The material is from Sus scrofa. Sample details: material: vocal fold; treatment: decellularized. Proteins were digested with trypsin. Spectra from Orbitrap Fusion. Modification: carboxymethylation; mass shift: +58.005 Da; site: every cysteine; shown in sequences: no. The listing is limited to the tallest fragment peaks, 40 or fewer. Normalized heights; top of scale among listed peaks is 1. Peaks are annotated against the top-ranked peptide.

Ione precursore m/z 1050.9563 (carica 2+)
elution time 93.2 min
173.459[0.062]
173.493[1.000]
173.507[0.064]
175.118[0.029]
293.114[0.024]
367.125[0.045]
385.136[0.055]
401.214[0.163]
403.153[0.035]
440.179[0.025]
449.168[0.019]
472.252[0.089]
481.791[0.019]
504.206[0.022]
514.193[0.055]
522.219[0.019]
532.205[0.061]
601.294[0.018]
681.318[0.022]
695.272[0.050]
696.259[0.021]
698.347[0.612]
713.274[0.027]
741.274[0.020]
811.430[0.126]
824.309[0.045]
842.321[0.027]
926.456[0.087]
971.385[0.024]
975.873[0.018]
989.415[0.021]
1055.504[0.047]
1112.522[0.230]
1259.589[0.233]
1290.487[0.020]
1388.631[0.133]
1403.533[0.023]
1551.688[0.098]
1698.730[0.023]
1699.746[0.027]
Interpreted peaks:
m/z 175.118: y1
m/z 401.214: y3
m/z 472.252: y4
m/z 601.294: y5
m/z 698.347: y6
m/z 811.430: y7
m/z 926.456: y8
m/z 1055.504: y9
m/z 1112.522: y10
m/z 1259.589: y11
m/z 1388.631: y12
m/z 1551.688: y13
m/z 713.274: b6
m/z 842.321: b7
m/z 1290.487: b11
m/z 681.318: y6-NH3
m/z 385.136: b4-H2O
m/z 532.205: b5-H2O
m/z 695.272: b6-H2O
m/z 824.309: b7-H2O
m/z 971.385: b8-H2O
m/z 293.114: int. YE
m/z 440.179: int. FYE
m/z 449.168: int. FGED
Best candidate: EDGTFYEFGEDIPEAPER (firm, 99%)
Elemental formula: C93H129N21O35
Mass error: +1.0 ppm
Observed mass: 2099.898 Da
Order taken from the database: E1-F5, P16-E17